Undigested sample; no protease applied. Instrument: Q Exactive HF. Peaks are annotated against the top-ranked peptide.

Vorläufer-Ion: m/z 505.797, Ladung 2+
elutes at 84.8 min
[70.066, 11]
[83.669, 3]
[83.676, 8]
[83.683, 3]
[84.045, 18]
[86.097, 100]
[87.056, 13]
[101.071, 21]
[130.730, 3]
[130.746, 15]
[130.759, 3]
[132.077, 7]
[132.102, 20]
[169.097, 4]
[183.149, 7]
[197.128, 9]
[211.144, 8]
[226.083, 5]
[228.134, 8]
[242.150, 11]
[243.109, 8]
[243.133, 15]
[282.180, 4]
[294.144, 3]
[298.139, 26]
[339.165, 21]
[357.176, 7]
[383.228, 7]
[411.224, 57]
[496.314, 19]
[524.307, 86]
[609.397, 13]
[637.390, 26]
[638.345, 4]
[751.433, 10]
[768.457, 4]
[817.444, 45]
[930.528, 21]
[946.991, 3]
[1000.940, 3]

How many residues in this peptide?
It contains 9 residues.

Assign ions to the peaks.
132.102 y1 +I | 211.144 b2 +LP | 282.180 b3 +A | 411.224 b4 +E | 524.307 b5 +L | 637.390 b6 +I | 751.433 b7 +N | 242.150 y2-H2O | 243.133 y2-NH3 | 357.176 y3-NH3 | 183.149 a2 | 383.228 a4 | 496.314 a5 | 609.397 a6 | 169.097 int PA | 228.134 int IN | 243.109 int NQ | 298.139 int PAE | 70.066 immonium P | 84.045 immonium E-H2O | 86.097 immonium L/I | 87.056 immonium N | 101.071 immonium Q

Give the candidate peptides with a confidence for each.
* LPAELINQI: secure, 99%

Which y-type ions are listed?
y1.

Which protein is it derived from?
Nucleus accumbens-associated protein 1 (NACC1, Q96RE7), residues 343 to 351.

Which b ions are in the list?
b2, b3, b4, b5, b6 and b7.

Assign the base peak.
m/z 86.097 is identified as immonium L/I, representing the immonium ion of leucine or isoleucine.